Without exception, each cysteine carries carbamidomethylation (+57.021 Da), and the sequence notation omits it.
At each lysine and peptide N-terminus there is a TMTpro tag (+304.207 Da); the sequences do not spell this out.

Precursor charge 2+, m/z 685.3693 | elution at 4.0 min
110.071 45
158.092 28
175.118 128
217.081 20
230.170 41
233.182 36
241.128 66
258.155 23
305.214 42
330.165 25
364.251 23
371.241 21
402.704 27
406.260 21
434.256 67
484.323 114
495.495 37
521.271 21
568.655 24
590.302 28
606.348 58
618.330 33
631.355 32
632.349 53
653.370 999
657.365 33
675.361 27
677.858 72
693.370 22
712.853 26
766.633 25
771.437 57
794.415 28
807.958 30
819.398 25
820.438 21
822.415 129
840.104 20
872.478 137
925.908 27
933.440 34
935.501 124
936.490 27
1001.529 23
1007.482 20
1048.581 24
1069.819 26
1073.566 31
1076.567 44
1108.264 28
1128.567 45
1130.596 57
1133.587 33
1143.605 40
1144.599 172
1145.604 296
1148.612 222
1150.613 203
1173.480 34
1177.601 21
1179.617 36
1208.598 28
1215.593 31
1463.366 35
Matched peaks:
158.092 y1-NH3
175.118 y1
258.155 y2-CH4SO
305.214 tag ion
371.241 y3-CH4SO
406.260 a1
434.256 b1
484.323 y4-CH4SO
606.348 b3
653.370 prec-CH4SO++
675.361 b4-H2O
693.370 b4
771.437 y7-CH4SO
794.415 a5
822.415 b5
872.478 y8-CH4SO
935.501 b6
936.490 y8
1048.581 b7
1177.601 b8-H2O
Top hit: ETASELLM[Oxidation]R (confidence 99%)
Mods: oxidation on M8
Formula: C51[13C]7H101N13[15N]2O20S
Intensity explained: 49%
Backbone bonds with an ion: 7 of 8
Protein's organism: Homo sapiens
Neutral mass: 1368.724 Da

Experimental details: Source organism: Homo sapiens. Sample details: run type: fraction series; material: spinal cord tissue; extract: high-pH reversed-phase peptide fraction; fraction: 62. The peptides result from digestion with trypsin. These are HCD spectra acquired on Orbitrap Astral.